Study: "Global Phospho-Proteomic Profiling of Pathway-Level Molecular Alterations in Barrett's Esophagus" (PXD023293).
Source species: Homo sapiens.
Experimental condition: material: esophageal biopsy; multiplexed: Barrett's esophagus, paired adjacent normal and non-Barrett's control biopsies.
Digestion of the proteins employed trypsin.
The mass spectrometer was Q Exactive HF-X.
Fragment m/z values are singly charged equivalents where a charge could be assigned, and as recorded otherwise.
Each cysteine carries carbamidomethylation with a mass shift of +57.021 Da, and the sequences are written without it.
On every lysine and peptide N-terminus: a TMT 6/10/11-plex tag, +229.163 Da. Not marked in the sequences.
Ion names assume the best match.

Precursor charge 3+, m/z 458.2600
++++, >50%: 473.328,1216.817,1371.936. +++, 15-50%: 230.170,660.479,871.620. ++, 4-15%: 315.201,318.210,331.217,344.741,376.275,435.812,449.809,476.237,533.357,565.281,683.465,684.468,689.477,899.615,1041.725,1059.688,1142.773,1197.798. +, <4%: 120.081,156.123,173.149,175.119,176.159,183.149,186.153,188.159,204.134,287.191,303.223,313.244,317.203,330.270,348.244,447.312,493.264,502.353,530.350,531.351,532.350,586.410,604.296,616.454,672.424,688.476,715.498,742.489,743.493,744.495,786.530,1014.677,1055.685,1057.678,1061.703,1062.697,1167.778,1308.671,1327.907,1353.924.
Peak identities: y(1) = 376.275; y(2) = 447.312; y(4) = 672.424; b(2) = 476.237; b(3) = 604.296; intact tag = 230.170
Candidate sequences:
#1 MDQPPQAK (0.90)
Modifications: only the fixed ones
Mass error: -0.3 ppm
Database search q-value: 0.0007
Protein: Heat shock 70 kDa protein 4 (HSPA4, P34932)
Protein positions: 561-568
Species: Homo sapiens
Precursor neutral mass: 1371.758 Da